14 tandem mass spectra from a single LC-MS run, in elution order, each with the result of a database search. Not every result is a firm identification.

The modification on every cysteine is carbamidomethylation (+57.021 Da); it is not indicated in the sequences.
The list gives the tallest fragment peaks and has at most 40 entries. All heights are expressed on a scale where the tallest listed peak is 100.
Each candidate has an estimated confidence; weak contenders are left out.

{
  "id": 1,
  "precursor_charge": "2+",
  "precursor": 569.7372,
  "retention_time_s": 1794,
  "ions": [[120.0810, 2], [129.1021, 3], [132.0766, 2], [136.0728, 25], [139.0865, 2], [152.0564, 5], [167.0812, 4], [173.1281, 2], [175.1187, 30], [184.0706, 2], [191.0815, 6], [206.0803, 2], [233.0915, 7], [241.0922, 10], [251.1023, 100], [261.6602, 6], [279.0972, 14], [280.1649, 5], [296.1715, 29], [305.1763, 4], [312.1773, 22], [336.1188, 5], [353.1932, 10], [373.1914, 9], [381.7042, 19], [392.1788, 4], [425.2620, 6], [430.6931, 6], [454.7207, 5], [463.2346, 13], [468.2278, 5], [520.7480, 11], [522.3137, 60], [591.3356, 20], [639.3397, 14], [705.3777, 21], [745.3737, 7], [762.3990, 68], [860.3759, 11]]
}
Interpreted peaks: 175.1187 is y1, 312.1773 is y2, 425.2620 is y3, 522.3137 is y4, 261.6602 is y4++, 860.3759 is y7, 430.6931 is y7++, 279.0972 is b2, 336.1188 is b3, 591.3356 is y5-H3PO4, 296.1715 is y5-H3PO4++, 705.3777 is y6-H3PO4, 353.1932 is y6-H3PO4++, 762.3990 is y7-H3PO4, 381.7042 is y7-H3PO4++, 463.2346 is y8-H3PO4++, 251.1023 is a2, 520.7480 is prec-H3PO4++
Proposed sequence: DYGNS(+79.97)PLHR
Chance of being right: 99%
Theoretical neutral mass: 1137.4604 Da
Mass error: -0.5 ppm
Source protein: Polypyrimidine tract-binding protein 1 (PTBP1, P26599)
Protein's organism: Homo sapiens
Neutral mass: 1137.460 Da

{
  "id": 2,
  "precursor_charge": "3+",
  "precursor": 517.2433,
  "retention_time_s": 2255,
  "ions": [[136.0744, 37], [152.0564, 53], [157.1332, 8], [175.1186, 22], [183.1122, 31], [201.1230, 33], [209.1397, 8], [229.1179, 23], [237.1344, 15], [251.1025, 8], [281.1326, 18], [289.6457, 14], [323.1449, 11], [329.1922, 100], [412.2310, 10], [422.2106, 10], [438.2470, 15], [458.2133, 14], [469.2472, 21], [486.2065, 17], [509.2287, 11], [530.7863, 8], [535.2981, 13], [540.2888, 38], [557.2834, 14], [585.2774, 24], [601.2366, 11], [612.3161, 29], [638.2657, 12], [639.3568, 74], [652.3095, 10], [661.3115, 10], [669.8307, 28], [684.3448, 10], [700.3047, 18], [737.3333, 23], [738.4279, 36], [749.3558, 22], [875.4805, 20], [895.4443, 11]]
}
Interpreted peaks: 175.1186 is y1, 329.1922 is y3, 638.2657 is y6, 737.3333 is y7, 661.3115 is y12++, 229.1179 is b2, 412.2310 is y4-H3PO4, 469.2472 is y5-H3PO4, 540.2888 is y6-H3PO4, 639.3568 is y7-H3PO4, 738.4279 is y8-H3PO4, 875.4805 is y9-H3PO4, 438.2470 is y9-H3PO4++, 530.7863 is y11-H3PO4++, 612.3161 is y12-H3PO4++, 669.8307 is y13-H3PO4++, 201.1230 is a2, 209.1397 is HV-CO internal, 237.1344 is HV internal, 323.1449 is GQH internal, 422.2106 is GQHV internal, 486.2065 is YGQH internal, 136.0744 is imm. Y
Proposed sequence: LDYGQHVVAGT(+79.97)PGR
Chance of being right: 99%
Theoretical neutral mass: 1548.7086 Da
Mass error: -0.3 ppm
Source protein: Eukaryotic initiation factor 4A-III (EIF4A3, P38919)
Protein's organism: Homo sapiens
Neutral mass: 1548.708 Da

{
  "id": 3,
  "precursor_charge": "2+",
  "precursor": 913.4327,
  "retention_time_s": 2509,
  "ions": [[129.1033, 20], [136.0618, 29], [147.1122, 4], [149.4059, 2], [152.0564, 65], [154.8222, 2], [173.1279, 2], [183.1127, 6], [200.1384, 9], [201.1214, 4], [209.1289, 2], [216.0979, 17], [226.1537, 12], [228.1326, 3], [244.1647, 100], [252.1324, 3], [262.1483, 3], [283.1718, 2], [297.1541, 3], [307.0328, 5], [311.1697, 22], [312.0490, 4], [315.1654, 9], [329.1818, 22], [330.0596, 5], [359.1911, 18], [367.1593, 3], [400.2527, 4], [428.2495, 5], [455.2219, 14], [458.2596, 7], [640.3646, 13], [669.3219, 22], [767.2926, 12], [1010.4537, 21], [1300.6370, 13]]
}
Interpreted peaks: 147.1122 is y1, 244.1647 is y2, 359.1911 is y3, 458.2596 is y4, 1010.4537 is y9, 201.1214 is b2, 329.1818 is b3, 428.2495 is b4, 129.1033 is y1-H2O, 226.1537 is y2-H2O, 640.3646 is y6-H3PO4, 1300.6370 is y13-H3PO4, 183.1127 is b2-H2O, 311.1697 is b3-H2O, 173.1279 is a2, 400.2527 is a4, 200.1384 is QV-CO internal, 216.0979 is SQ internal, 228.1326 is QV internal, 297.1541 is SQV-H2O internal, 315.1654 is SQV internal
Proposed sequence: LSQVSDSVSGQT(+79.97)VVDPK
Chance of being right: 85%
Next best: LSQVSDSVS(+79.97)GQTVVDPK [15%]
Theoretical neutral mass: 1824.8506 Da
Mass error: +0.1 ppm
Source protein: Pre-mRNA-processing factor 6 (PRPF6, O94906)
Protein's organism: Homo sapiens
Neutral mass: 1824.851 Da

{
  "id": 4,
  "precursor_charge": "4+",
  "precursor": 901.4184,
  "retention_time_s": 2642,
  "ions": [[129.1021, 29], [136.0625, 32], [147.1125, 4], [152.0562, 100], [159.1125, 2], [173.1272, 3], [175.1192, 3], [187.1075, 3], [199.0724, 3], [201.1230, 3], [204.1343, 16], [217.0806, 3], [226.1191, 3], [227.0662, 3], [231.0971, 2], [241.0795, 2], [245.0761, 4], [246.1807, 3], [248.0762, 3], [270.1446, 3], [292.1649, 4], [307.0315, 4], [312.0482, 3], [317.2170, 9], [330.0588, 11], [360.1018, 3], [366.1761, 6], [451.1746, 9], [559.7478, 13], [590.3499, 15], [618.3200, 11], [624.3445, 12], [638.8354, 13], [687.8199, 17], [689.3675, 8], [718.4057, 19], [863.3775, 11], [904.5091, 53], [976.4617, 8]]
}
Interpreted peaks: 147.1125 is y1, 204.1343 is y2, 317.2170 is y3, 159.1125 is y3++, 590.3499 is y6, 718.4057 is y7, 904.5091 is y9, 129.1021 is y1-H2O, 187.1075 is y2-NH3, 451.1746 is b10-H2O++
Proposed sequence: MSHSSSGSASLSQVS(+79.97)PGKETDQTETVSVQSSVLGK
Chance of being right: 15%
Next best: MSHS(+79.97)SSGSASLSQVSPGKETDQTETVSVQSSVLGK [5%]; MSHSS(+79.97)SGSASLSQVSPGKETDQTETVSVQSSVLGK [5%]; MS(+79.97)HSSSGSASLSQVSPGKETDQTETVSVQSSVLGK [5%]
Neutral mass: 3601.644 Da

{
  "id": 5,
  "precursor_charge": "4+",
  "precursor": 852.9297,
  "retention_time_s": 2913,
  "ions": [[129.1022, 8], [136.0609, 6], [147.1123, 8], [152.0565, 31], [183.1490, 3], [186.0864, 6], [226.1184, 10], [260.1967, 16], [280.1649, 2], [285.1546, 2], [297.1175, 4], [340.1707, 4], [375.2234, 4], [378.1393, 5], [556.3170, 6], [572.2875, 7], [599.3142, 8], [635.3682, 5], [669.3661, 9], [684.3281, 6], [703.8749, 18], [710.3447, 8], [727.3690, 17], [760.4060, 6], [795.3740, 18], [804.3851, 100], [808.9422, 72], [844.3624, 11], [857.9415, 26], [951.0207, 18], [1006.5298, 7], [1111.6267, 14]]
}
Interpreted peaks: 147.1123 is y1, 260.1967 is y2, 1111.6267 is y9, 556.3170 is y9++, 669.3661 is y11++, 572.2875 is y14+++, 599.3142 is b5, 727.3690 is b6, 129.1022 is y1-H2O, 703.8749 is y12-H3PO4++, 808.9422 is y14-H3PO4++, 951.0207 is y17-H3PO4++, 226.1184 is b2-NH3, 710.3447 is b6-NH3, 186.0864 is QG internal, 285.1546 is GVQ internal, 378.1393 is PIS(+79.97) internal
Proposed sequence: NKENLQPQSSGVQGQVPIS(+79.97)PEPLQRPEMLK
Chance of being right: 90%
Theoretical neutral mass: 3407.6909 Da
Mass error: -0.3 ppm
Source protein: CUE domain-containing protein 2 (CUEDC2, Q9H467)
Protein's organism: Homo sapiens
Neutral mass: 3407.690 Da

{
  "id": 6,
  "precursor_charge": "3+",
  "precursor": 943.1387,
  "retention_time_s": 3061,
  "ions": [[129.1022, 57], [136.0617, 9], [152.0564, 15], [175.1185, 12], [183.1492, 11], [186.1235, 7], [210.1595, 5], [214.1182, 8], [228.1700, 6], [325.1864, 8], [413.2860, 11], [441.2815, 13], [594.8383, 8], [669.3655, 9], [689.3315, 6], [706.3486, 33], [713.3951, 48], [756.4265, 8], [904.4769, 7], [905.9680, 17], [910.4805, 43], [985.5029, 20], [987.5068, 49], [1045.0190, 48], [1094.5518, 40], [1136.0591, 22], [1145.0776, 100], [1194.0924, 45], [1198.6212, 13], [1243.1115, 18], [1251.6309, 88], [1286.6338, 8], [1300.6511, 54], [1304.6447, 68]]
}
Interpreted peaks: 175.1185 is y1, 706.3486 is y6, 1304.6447 is y12, 228.1700 is b2, 441.2815 is b4, 756.4265 is b7, 594.8383 is b10++, 1286.6338 is y12-H2O, 905.9680 is y17-H3PO4++, 987.5068 is y18-H3PO4++, 1045.0190 is y19-H3PO4++, 1094.5518 is y20-H3PO4++, 1145.0776 is y21-H3PO4++, 1251.6309 is y23-H3PO4++, 210.1595 is b2-H2O, 325.1864 is b3-NH3, 713.3951 is b13-H3PO4++, 413.2860 is a4, 910.4805 is prec-H3PO4+++, 186.1235 is VN-CO internal, 214.1182 is VN internal
Proposed sequence: KVNVTVDYIRPAS(+79.97)PATETVPAFSER
Chance of being right: 90%
Theoretical neutral mass: 2826.3953 Da
Mass error: -0.4 ppm
Source protein: Staphylococcal nuclease domain-containing protein 1 (SND1, Q7KZF4)
Protein's organism: Homo sapiens
Neutral mass: 2826.394 Da

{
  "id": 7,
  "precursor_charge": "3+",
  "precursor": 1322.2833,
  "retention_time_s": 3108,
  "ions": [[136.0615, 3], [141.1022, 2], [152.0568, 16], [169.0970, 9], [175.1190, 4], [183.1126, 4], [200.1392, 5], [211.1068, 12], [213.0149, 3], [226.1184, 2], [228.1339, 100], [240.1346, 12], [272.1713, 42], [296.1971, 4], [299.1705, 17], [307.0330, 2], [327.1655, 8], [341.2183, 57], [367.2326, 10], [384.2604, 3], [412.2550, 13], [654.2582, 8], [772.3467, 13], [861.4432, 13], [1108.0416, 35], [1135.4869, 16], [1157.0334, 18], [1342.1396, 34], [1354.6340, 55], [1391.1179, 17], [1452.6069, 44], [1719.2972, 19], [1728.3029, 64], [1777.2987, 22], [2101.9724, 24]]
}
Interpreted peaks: 175.1190 is y1, 272.1713 is y2, 654.2582 is y5, 1452.6069 is y13, 1157.0334 is y21++, 1777.2987 is y34++, 228.1339 is b2, 341.2183 is b3, 412.2550 is b4, 1354.6340 is y13-H3PO4, 1108.0416 is y21-H3PO4++, 1728.3029 is y34-H3PO4++, 211.1068 is b2-NH3, 200.1392 is a2, 384.2604 is a4, 141.1022 is AP-CO internal, 169.0970 is AP internal, 240.1346 is APA internal, 299.1705 is NLA internal
Proposed sequence: LNLAPAATTSNEPSGNNPPTHLSLDPTNAENTASQS(+79.97)PR
Chance of being right: 55%
Next best: LNLAPAATTSNEPSGNNPPTHLSLDPTNAENTAS(+79.97)QSPR [5%]
Neutral mass: 3963.828 Da

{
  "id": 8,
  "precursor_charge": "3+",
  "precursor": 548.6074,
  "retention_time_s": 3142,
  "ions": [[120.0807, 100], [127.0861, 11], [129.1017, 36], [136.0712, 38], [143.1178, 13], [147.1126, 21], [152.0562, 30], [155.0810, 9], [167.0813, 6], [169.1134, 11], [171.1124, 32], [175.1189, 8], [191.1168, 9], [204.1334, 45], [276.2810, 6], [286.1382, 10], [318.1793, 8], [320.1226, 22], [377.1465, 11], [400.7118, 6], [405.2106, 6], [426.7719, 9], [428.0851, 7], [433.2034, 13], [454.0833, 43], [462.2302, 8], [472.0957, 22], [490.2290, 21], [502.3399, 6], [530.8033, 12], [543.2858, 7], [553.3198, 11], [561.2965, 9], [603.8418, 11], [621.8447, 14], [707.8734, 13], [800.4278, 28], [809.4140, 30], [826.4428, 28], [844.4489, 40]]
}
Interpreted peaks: 147.1126 is y1, 204.1334 is y2, 561.2965 is y5, 171.1124 is b2, 286.1382 is b3, 433.2034 is b4, 490.2290 is b5, 129.1017 is y1-H2O, 543.2858 is y5-H2O, 844.4489 is y8-H3PO4, 143.1178 is a2, 405.2106 is a4, 462.2302 is a5, 318.1793 is FGL internal, 320.1226 is GDF internal, 377.1465 is GDFG internal, 120.0807 is imm. F
Proposed sequence: IGDFGLVTS(+79.97)LKNDGK
Chance of being right: 65%
Next best: IGDFGLVT(+79.97)SLKNDGK [35%]
Source protein: Interferon-induced, double-stranded RNA-activated protein kinase (EIF2AK2, P19525)
Protein's organism: Homo sapiens
Neutral mass: 1642.800 Da

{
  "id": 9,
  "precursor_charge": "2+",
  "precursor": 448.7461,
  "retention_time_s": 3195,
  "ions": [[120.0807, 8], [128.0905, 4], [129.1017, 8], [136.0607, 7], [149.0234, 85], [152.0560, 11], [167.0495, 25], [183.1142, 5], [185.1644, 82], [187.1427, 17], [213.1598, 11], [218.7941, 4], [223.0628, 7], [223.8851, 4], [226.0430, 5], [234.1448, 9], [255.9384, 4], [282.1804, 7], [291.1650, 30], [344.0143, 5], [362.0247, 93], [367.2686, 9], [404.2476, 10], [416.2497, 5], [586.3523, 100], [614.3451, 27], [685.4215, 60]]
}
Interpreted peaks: 234.1448 is y2, 291.1650 is y3, 404.2476 is y4, 213.1598 is b2, 129.1017 is y1-H2O, 586.3523 is y6-H3PO4, 685.4215 is y7-H3PO4, 282.1804 is b3-H3PO4, 185.1644 is a2
Proposed sequence: LVS(+79.97)LIGSK
Chance of being right: 99%
Theoretical neutral mass: 895.4780 Da
Mass error: -0.4 ppm
Source protein: Proteasome subunit alpha type-1 (PSMA1, P25786)
Protein's organism: Homo sapiens
Neutral mass: 895.478 Da

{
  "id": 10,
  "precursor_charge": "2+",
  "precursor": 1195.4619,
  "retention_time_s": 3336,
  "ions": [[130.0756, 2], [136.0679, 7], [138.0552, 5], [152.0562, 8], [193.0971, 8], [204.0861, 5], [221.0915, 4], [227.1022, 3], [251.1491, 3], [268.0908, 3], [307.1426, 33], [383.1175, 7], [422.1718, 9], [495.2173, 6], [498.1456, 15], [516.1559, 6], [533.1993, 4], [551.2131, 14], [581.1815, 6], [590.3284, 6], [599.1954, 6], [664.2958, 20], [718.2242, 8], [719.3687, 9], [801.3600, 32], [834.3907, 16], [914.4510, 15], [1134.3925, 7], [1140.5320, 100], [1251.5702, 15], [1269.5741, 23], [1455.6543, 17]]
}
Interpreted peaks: 307.1426 is y2, 422.1718 is y3, 551.2131 is y4, 664.2958 is y5, 801.3600 is y6, 1140.5320 is y9, 1269.5741 is y10, 1455.6543 is y11, 221.0915 is b2, 533.1993 is y4-H2O, 1251.5702 is y10-H2O, 193.0971 is a2, 227.1022 is EP internal, 251.1491 is IH internal, 495.2173 is HLED internal, 590.3284 is PEIHL internal, 719.3687 is PEIHLE internal
Proposed sequence: GYTS(+79.97)DDDTWEPEIHLEDCK
Chance of being right: 55%
Next best: GYT(+79.97)SDDDTWEPEIHLEDCK [25%]; GYTSDDDT(+79.97)WEPEIHLEDCK [10%]
Source protein: M-phase phosphoprotein 8 (MPHOSPH8, Q99549)
Protein's organism: Homo sapiens
Neutral mass: 2388.909 Da

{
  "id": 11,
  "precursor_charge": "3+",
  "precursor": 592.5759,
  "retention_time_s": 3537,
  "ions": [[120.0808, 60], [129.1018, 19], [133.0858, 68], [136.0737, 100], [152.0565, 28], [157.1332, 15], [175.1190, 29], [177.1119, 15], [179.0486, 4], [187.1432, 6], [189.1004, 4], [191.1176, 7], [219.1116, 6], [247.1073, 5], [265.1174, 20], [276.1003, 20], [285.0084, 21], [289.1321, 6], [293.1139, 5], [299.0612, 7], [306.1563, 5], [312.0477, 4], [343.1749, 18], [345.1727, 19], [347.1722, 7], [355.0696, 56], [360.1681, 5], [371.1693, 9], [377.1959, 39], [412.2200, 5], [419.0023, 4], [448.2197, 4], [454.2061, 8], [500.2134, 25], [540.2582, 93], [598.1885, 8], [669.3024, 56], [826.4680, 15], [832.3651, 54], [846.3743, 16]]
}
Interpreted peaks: 175.1190 is y1, 306.1563 is y2, 377.1959 is y3, 189.1004 is y3++, 540.2582 is y4, 669.3024 is y5, 832.3651 is y6, 219.1116 is b2, 347.1722 is b3, 289.1321 is y2-NH3, 360.1681 is y3-NH3, 846.3743 is b8-H3PO4, 191.1176 is a2, 265.1174 is EY-CO internal, 293.1139 is EY internal, 598.1885 is PGS(+79.97)FE internal, 120.0808 is imm. F, 136.0737 is imm. Y
Proposed sequence: FAQPGS(+79.97)FEYEYAMR
Chance of being right: 99%
Theoretical neutral mass: 1774.7062 Da
Mass error: -0.2 ppm
Source protein: Non-POU domain-containing octamer-binding protein (NONO, Q15233)
Protein's organism: Homo sapiens
Neutral mass: 1774.706 Da

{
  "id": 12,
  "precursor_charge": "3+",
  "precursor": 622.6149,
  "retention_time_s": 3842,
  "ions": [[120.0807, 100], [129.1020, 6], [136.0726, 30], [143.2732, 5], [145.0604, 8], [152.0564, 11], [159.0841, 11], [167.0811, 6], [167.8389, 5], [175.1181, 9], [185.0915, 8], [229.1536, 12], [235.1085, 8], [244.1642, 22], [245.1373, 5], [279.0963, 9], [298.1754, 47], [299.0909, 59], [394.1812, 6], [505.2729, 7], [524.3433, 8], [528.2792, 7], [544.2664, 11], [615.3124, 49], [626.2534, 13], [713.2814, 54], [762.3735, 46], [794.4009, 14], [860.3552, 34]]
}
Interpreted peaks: 244.1642 is y2, 626.2534 is y5, 713.2814 is y6, 860.3552 is y7, 145.0604 is b2, 544.2664 is b6, 129.1020 is y1-H2O, 528.2792 is y5-H3PO4, 615.3124 is y6-H3PO4, 762.3735 is y7-H3PO4, 235.1085 is FS internal, 279.0963 is YD internal, 120.0807 is imm. F
Proposed sequence: SGQSALYDALFSSQS(+79.97)PK
Chance of being right: 85%
Next best: SGQSALYDALFSS(+79.97)QSPK [5%]
Theoretical neutral mass: 1864.8244 Da
Mass error: -0.8 ppm
Neutral mass: 1864.823 Da

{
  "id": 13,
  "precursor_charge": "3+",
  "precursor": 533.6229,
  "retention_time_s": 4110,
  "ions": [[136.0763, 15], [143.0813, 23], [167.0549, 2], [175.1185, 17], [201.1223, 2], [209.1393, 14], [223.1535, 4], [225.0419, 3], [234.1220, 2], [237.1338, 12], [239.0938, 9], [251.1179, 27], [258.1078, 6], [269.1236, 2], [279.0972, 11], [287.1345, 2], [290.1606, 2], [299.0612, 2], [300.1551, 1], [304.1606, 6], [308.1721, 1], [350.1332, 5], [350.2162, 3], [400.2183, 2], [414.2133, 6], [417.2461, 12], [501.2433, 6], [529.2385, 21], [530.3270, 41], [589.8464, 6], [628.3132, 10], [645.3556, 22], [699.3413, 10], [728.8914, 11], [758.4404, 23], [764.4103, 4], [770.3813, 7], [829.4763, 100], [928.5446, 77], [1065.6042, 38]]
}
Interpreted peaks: 175.1185 is y1, 304.1606 is y2, 417.2461 is y3, 530.3270 is y4, 645.3556 is y5, 758.4404 is y6, 829.4763 is y7, 928.5446 is y8, 1065.6042 is y9, 589.8464 is y10++, 728.8914 is y12++, 764.4103 is y13++, 143.0813 is b2, 258.1078 is b3, 770.3813 is b7, 287.1345 is y2-NH3, 400.2183 is y3-NH3, 209.1393 is HV-CO internal, 237.1338 is HV internal, 279.0972 is DY internal, 300.1551 is ALD internal, 308.1721 is HVA internal, 350.1332 is ADY internal, 350.2162 is LHV internal, 414.2133 is YLH internal, 529.2385 is DYLH internal, 136.0763 is imm. Y
Proposed sequence: AADYLHVALDLLER
Chance of being right: 99%
Theoretical neutral mass: 1597.8464 Da
Mass error: +0.3 ppm
Source protein: Myeloperoxidase (MPO, P05164)
Protein's organism: Homo sapiens
Neutral mass: 1597.847 Da

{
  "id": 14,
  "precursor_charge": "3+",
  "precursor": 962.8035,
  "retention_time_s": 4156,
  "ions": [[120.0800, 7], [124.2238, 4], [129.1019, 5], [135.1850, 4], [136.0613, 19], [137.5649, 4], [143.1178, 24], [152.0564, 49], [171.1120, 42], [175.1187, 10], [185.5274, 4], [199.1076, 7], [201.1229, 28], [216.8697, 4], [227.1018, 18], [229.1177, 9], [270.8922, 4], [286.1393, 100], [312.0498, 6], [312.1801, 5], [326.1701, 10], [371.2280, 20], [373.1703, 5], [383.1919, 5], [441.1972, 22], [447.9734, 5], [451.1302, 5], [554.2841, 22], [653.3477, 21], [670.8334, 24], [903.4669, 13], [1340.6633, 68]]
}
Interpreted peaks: 175.1187 is y1, 312.1801 is y2, 903.4669 is y7, 1340.6633 is y11, 670.8334 is y11++, 171.1120 is b2, 286.1393 is b3, 143.1178 is a2, 199.1076 is PE-CO internal, 201.1229 is LD-CO internal, 227.1018 is PE internal, 229.1177 is LD internal, 326.1701 is DIP internal, 441.1972 is PEVD internal, 554.2841 is PEVDL internal, 653.3477 is PEVDLV internal
Proposed sequence: GLDIPEVDLVIQSS(+79.97)PPQDVESYIHR
Chance of being right: 75%
Next best: GLDIPEVDLVIQS(+79.97)SPPQDVESYIHR [15%]
Source protein: ATP-dependent RNA helicase DDX50 (DDX50, Q9BQ39)
Protein's organism: Homo sapiens
Neutral mass: 2885.389 Da

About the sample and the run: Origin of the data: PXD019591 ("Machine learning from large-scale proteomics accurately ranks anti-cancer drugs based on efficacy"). The material is from Homo sapiens. The sample: material: cancer cell line. The protein sample was treated with trypsin for digestion. Tandem mass spectra were obtained on Q Exactive Plus.